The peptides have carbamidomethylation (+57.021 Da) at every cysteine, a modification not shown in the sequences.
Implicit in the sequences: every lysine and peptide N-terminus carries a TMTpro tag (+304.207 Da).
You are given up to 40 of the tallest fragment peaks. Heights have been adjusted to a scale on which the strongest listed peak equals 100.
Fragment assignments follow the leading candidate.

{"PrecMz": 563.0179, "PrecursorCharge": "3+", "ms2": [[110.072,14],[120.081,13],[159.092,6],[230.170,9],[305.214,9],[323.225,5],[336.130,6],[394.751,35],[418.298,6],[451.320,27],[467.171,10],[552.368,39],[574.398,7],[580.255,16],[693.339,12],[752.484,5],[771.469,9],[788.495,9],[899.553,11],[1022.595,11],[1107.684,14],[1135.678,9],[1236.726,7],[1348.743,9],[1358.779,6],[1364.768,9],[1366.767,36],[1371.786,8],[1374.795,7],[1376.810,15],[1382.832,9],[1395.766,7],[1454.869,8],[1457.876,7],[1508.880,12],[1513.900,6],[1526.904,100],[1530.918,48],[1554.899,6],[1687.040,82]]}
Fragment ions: 451.320 y1, 552.368 y2, 752.484 y4, 899.553 y5, 418.298 b1, 574.398 b2, 788.495 b4, 394.751 b4++, 1022.595 b6, 1135.678 b7, 1236.726 b8, 771.469 b4-NH3, 1107.684 a7, 1687.040 parent, 120.081 imm F, 305.214 intact tag
Candidate: IRVDFSITK
Confidence: 99%
Theoretical neutral mass: 1686.0325 Da; Precursor error: -0.4 ppm; Bond coverage: 7 of 8; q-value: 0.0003; Protein: Transformer-2 protein homolog beta (TRA2B, A0A9F3VZ94); Precursor neutral mass: 1686.032 Da; Stretches of unproven order: V3-D4

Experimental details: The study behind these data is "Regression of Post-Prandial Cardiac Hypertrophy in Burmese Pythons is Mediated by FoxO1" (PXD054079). Organism of origin: Python bivittatus. The peptides come from proteins digested with trypsin. The experiment used Q Exactive HF-X as its mass spectrometer. Where isotope peaks gave a fragment's charge, it was converted to its singly charged m/z.